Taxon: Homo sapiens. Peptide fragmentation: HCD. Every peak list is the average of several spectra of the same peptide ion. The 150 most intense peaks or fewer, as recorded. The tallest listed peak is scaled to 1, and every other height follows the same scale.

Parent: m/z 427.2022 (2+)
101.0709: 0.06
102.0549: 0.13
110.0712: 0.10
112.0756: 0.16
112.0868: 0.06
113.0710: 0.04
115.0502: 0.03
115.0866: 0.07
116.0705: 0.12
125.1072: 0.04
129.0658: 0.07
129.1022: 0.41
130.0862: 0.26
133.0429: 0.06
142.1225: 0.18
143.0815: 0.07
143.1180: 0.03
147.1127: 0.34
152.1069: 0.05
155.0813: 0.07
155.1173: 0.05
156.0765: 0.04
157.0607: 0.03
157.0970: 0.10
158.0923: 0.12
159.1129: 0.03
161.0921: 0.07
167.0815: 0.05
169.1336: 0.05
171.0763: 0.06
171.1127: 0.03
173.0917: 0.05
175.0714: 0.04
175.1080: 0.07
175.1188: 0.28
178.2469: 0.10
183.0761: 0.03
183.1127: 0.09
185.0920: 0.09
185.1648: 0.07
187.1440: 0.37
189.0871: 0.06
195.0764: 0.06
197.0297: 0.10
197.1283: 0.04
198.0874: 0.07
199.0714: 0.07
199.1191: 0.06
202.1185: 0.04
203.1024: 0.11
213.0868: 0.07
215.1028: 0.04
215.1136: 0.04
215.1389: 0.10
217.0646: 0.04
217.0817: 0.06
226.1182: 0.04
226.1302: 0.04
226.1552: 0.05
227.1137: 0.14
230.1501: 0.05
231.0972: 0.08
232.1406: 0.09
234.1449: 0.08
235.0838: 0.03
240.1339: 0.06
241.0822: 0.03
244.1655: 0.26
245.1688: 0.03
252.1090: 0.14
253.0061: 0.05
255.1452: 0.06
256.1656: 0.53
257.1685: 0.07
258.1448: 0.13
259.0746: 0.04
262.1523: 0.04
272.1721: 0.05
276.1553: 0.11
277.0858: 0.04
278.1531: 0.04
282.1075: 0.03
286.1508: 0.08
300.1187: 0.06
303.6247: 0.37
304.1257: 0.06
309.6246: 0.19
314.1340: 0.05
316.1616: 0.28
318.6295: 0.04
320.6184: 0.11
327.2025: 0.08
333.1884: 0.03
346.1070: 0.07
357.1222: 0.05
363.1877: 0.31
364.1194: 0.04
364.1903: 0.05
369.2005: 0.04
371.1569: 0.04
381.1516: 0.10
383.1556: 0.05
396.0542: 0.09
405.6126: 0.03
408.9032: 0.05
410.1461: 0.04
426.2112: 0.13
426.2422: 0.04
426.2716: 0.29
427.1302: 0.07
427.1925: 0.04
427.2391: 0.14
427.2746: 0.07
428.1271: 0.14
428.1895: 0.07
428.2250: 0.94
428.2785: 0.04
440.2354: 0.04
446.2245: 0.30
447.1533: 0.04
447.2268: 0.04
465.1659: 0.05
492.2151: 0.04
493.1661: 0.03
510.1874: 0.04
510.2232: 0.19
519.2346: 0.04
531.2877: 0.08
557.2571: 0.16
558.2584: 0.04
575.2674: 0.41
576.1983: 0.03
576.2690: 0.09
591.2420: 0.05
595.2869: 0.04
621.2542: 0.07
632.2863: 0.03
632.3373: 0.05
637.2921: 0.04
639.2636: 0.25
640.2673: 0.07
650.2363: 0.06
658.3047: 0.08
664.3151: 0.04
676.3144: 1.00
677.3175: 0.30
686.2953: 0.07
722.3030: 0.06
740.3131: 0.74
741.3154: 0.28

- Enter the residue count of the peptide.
  Residue count: 7.

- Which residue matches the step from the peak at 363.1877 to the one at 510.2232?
  Delta = 147.0355; match: methionine (M) with oxidation (residue mass 147.0354).

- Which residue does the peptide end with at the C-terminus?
  Lysine, symbol K.

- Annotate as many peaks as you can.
  676.3144  y6-CH4SO
740.3131  y6
129.1022  y1-H2O
575.2674  y5-CH4SO
187.1440  a2
147.1127  y1
363.1877  y3
446.2245  y4-CH4SO
677.3175  y6-CH4SO 13C
741.3154  y6 13C
130.0862  y1-NH3
639.2636  y5
510.2232  y4
102.0549  E immonium
258.1448  y2-H2O
276.1553  y2
215.1389  b2
576.2690  y5-CH4SO 13C
621.2542  y5-H2O
640.2673  y5 13C
346.1070  int(EM[+15.9949]S-H2O)
722.3030  y6-H2O
465.1659  int(TEM[+15.9949]S)
364.1903  y3 13C
364.1194  int(EM[+15.9949]S)
492.2151  y4-H2O
197.1283  b2-H2O
447.2268  y4-CH4SO 13C
493.1661  int(EM[+15.9949]SE)

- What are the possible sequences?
  ITEM[+15.9949]SEK
Certainty: near certain
Not ruled out: nothing close

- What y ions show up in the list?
  y1, y2, y3, y4, y5 and y6.

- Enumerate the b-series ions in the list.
  b2.

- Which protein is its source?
  Keratin, type II cytoskeletal 80 (KRT80, Q6KB66), residues 436 to 442.

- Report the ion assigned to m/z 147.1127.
  The peak at m/z 147.1127 comes from y1, that is, the last residue (K), charge 1+.